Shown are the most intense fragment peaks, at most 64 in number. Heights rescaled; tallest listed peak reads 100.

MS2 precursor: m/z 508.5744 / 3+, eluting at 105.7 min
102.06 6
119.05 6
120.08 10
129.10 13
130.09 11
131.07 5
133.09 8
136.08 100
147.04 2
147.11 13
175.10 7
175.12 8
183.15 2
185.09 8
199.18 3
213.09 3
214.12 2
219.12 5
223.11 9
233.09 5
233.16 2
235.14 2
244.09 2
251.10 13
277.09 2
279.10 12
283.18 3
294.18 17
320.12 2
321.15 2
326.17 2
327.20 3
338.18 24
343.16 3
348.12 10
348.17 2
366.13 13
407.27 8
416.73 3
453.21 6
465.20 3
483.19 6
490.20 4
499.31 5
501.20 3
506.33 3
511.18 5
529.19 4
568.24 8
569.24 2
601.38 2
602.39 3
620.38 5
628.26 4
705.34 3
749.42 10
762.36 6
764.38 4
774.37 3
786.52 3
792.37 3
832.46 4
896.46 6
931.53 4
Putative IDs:
  YDSYVM[Oxidation]ENVLFK, probability 0.99
Mods: oxidation on M6
Theoretical neutral mass: 1522.7014 Da
Precursor error: -0.0 ppm
Share of listed intensity explained: 64%
Protein match: Probable 2-methylcitrate dehydratase (PDH1, Q12428)
Residues: 304-315
Species: Saccharomyces cerevisiae
Matched peaks:
102.06 6 imm E
119.05 6 ?
120.08 10 imm F
129.10 13 y1-H2O
130.09 11 y1-NH3
131.07 5 ?
133.09 8 ?
136.08 100 imm Y
147.04 2 ?
147.11 13 y1
175.10 7 ?
175.12 8 ?
183.15 2 ?
185.09 8 ?
199.18 3 ?
213.09 3 ?
214.12 2 internal NV
219.12 5 ?
223.11 9 ?
233.09 5 ?
233.16 2 ?
235.14 2 ?
244.09 2 internal EN
251.10 13 a2
277.09 2 internal M[Oxidation]E
279.10 12 b2
283.18 3 ?
294.18 17 y2
320.12 2 ?
321.15 2 ?
326.17 2 ?
327.20 3 internal NVL
338.18 24 ?
343.16 3 internal ENV
348.12 10 b3-H2O
348.17 2 ?
366.13 13 b3
407.27 8 y3
416.73 3 ?
453.21 6 ?
465.20 3 internal DSYV
483.19 6 ?
490.20 4 ?
499.31 5 ?
501.20 3 a4
506.33 3 y4
511.18 5 b4-H2O
529.19 4 b4
568.24 8 ?
569.24 2 ?
601.38 2 ?
602.39 3 ?
620.38 5 y5
628.26 4 b5
705.34 3 ?
749.42 10 y6
762.36 6 parent++
764.38 4 ?
774.37 3 ?
786.52 3 ?
792.37 3 ?
832.46 4 y7-CH4SO
896.46 6 y7
931.53 4 y8-CH4SO

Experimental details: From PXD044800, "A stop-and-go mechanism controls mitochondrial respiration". The sample was prepared from Saccharomyces cerevisiae. Recorded for this sample: material: mitochondria. Protein cleavage by trypsin. The mass spectrometer used for acquisition was Orbitrap Exploris 480.